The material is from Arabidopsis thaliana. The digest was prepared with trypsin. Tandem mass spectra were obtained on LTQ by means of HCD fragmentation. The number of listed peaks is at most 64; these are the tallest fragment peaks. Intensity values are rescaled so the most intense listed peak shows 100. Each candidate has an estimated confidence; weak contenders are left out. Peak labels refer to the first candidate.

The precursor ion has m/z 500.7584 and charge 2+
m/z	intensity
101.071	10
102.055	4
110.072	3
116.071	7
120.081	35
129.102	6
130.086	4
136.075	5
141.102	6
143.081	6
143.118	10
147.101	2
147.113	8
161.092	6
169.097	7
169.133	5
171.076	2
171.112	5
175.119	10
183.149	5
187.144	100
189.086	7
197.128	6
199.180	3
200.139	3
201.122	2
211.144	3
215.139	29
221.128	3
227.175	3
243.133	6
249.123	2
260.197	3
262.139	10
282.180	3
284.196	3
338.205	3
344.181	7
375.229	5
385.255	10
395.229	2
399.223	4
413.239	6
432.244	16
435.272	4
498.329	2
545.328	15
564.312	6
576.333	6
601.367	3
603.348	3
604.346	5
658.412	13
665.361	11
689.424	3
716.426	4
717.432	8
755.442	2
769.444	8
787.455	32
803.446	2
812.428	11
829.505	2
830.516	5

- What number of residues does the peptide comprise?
  Peptide length = 8 residues.

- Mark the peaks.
    175.119 y1 +R
  435.272 y3 +FL
  564.312 y4 +E
  665.361 y5 +T
  812.428 y6 +F
  189.086 b2 +ST
  171.076 b2-H2O
  161.092 a2
  102.055 imm E
  120.081 imm F

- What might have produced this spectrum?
  - STFTEFLR, very high
Likely also present: TLEILGIDK/2 at m/z 501.30, with y1 147.113, b2 215.139, y2 262.139, b3 344.181, y4 432.244, y5 545.328, y6 658.412, y7 787.455